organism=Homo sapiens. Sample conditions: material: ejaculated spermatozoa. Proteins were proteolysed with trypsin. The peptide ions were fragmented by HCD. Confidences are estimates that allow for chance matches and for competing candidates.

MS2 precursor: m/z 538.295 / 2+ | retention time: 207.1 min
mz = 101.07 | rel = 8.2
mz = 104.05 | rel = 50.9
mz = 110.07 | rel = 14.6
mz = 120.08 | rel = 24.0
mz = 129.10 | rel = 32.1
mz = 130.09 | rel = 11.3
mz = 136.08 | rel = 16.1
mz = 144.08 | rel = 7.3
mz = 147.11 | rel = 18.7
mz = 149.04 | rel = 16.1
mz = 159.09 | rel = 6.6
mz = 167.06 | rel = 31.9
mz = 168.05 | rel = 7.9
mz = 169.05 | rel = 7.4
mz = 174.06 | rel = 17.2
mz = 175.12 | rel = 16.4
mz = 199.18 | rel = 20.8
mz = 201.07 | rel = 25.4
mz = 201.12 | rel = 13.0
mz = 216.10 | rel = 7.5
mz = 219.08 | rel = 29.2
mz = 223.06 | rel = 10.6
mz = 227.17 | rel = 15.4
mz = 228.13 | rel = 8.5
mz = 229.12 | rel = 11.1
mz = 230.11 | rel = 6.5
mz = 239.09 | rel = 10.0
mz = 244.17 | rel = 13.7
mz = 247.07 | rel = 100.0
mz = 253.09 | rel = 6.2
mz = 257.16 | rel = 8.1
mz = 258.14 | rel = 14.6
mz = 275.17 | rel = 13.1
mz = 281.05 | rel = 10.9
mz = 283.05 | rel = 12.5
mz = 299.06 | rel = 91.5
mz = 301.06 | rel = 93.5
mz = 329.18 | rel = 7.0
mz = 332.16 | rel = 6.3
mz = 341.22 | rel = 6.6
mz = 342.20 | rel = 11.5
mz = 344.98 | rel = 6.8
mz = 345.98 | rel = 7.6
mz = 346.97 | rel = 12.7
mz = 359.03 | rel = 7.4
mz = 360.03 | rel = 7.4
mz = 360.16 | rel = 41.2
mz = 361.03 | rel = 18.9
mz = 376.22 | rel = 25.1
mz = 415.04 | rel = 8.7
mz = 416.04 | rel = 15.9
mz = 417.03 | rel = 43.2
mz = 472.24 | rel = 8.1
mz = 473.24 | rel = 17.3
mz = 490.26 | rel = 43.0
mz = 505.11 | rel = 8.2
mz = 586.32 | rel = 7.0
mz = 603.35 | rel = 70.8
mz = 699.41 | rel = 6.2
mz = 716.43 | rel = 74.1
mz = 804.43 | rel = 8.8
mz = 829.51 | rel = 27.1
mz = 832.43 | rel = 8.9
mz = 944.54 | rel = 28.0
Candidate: MDILINTQK, very strong, 99%
PTMs: none; Molecular formula: C46H82N12O15S; Matched intensity: 55%; Source protein: Testis-expressed protein 35 (TEX35, Q5T0J7); Organism: Homo sapiens; Observed mass: 1074.575 Da
Annotation: immonium Q = 101.07; immonium M = 104.05; y1-H2O+ = 129.10; y1-NH3+ = 130.09; y1+ = 147.11; int(IL-CO) = 199.18; int(DI-CO) = 201.12; int(NT) = 216.10; a2+ = 219.08; int(IL) = 227.17; int(IN) = 228.13; int(DI) = 229.12; int(TQ) = 230.11; b2+ = 247.07; y2-H2O+ = 257.16; y2-NH3+ = 258.14; y2+ = 275.17; int(INT) = 329.18; a3+ = 332.16; int(LIN) = 341.22; int(DIL) = 342.20; b3+ = 360.16; y3+ = 376.22; b4+ = 473.24; y4+ = 490.26; b5+ = 586.32; y5+ = 603.35; y6-NH3+ = 699.41; y6+ = 716.43; y7+ = 829.51; y8+ = 944.54